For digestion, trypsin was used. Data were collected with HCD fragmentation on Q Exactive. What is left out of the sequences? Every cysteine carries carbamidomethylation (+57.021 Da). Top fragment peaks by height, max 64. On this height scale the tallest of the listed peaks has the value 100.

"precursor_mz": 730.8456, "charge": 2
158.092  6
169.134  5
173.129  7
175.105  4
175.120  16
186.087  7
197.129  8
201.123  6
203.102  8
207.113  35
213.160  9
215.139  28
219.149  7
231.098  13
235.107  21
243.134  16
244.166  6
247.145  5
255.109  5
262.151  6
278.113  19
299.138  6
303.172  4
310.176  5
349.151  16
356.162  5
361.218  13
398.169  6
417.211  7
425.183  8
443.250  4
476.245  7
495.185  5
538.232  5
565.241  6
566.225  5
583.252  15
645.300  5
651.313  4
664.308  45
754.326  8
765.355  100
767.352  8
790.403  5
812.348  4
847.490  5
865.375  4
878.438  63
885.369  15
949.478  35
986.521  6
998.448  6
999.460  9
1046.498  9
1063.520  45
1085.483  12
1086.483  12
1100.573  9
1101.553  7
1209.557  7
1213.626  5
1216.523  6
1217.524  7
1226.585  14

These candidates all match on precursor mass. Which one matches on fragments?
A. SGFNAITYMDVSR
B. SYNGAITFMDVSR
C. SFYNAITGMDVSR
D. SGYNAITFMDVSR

Choice C, SFYNAITGMDVSR. Matched b and y fragment ions: 4 for A, 4 for B, 13 for C and 4 for D.

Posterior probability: 99%
Peak identities:
158.092: y1-NH3
175.120: y1
186.087: int(NA)
197.129: int(IT-H2O)
207.113: a2
215.139: int(IT)
235.107: b2
262.151: y2
278.113: int(YN)
349.151: int(YNA)
361.218: y3
398.169: b3
425.183: int(FYN)
476.245: y4
495.185: b4-NH3
565.241: b5-H2O
566.225: b5-NH3
583.252: b5
664.308: y6
765.355: y7
878.438: y8
949.478: y9
1046.498: y10-NH3
1063.520: y10
1209.557: y11-NH3
1226.585: y11
Further peaks fit a co-eluting peptide: ELMSLMDEEAYK, 2+, precursor 729.83. Ions: b2 243.134, y2 310.176, y6 754.326, y7 885.369, y8 998.448, y9 1085.483, y10 1216.523